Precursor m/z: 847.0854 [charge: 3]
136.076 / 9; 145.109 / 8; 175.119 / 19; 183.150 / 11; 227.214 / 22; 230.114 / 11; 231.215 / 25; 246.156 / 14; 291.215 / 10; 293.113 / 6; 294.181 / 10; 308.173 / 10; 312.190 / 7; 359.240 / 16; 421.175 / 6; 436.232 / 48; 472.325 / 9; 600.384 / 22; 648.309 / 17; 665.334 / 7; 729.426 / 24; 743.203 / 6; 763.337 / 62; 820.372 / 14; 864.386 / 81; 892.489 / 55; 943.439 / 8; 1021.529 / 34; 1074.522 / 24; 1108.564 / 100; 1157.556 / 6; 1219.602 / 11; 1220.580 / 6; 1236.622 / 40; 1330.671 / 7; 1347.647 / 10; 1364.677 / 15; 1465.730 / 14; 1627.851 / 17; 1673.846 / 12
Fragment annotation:
175.119,y1
246.156,y2
359.240,y3
472.325,y4
600.384,y5
729.426,y6
892.489,y7
1021.529,y8
1108.564,y9
1236.622,y10
1364.677,y11
1465.730,y12
308.173,b1
436.232,b2
648.309,b4
763.337,b5
864.386,b6
1074.522,b8
1219.602,y10-NH3
1347.647,y11-NH3
1157.556,b9-H2O
230.114,int. TQ
293.113,int. EY
294.181,int. TPI-H2O
312.190,int. TPI
421.175,int. YEQ
136.076,Imm-Y
145.109,cleaved tag
Potential peptides:
1. (itraq4)-YQPDDTPITQQSEYEQIIAR [0.99]
Chemical formula: C108[13C]3H171N28[15N]O39
Bonds covered: 17 of 19
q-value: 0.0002
Neutral mass: 2538.234 Da
Residues the ladder does not order: P3-D4, P7-I8

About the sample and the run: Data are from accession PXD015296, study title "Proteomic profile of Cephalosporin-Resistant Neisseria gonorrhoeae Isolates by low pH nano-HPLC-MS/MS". The sample was prepared from Neisseria gonorrhoeae. The sample: material: cells; medium: GC agar; time: 20 h growth; extract: whole-cell lysate, tryptic peptides; itraq channels: reference strain ATCC 49226 (114) and three cephalosporin-resistant clinical isolates (115, 116, 117). Digestion: trypsin. MS/MS acquired on Q Exactive.